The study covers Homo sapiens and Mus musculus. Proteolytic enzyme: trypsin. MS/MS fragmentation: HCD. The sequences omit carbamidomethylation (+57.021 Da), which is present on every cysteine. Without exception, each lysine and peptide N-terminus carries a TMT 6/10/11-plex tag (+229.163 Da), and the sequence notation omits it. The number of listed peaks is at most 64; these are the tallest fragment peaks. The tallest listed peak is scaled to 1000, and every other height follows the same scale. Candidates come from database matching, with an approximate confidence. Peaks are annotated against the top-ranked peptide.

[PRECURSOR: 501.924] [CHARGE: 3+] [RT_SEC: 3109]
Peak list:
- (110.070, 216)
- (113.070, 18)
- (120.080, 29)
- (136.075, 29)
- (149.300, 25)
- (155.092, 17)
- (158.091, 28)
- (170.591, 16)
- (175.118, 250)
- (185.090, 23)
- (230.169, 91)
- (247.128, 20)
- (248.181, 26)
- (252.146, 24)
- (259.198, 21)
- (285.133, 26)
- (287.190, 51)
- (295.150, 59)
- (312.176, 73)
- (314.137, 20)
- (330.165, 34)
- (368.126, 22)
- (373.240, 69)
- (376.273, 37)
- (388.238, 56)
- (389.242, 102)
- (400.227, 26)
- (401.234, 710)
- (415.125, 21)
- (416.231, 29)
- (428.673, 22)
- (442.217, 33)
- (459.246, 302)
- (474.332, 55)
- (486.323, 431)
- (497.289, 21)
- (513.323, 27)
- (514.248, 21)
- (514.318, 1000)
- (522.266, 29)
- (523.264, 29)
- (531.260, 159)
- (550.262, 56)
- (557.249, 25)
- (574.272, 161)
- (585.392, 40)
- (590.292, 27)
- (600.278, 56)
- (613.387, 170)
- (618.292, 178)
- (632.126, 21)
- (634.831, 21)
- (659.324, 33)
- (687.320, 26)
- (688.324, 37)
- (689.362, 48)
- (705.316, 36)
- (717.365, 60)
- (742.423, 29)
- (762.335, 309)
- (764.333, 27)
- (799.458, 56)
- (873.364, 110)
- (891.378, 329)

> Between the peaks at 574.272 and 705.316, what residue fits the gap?
A difference of 131.044 is observed; it matches methionine (M), residue mass 131.040.

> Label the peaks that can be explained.
514.318	b3
401.234	b2
486.323	a3
891.378	y7
762.335	y6
459.246	y3
175.118	y1
110.070	immonium H
613.387	b4
574.272	y4
873.364	y7-H2O
230.169	whole tag
312.176	y2
373.240	a2
295.150	y2-NH3
600.278	y10-H2O 2+
799.458	b6
287.190	b1
585.392	a4
705.316	y5
442.217	y3-NH3
742.423	b5
120.080	immonium F
158.091	y1-NH3
285.133	int(FH)
557.249	y4-NH3
259.198	a1
497.289	b3-NH3

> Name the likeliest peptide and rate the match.
GNLVEGMDFHR (0.99)

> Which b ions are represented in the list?
b1, b2, b3, b4, b5 and b6.

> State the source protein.
Calcium/calmodulin-dependent protein kinase type II subunit beta (CAMK2B, Q13554, Homo sapiens), residues 574 to 584; the same sequence is also encoded elsewhere (other genes: 3).

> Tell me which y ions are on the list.
y1, y2, y3, y4, y5, y6 and y7.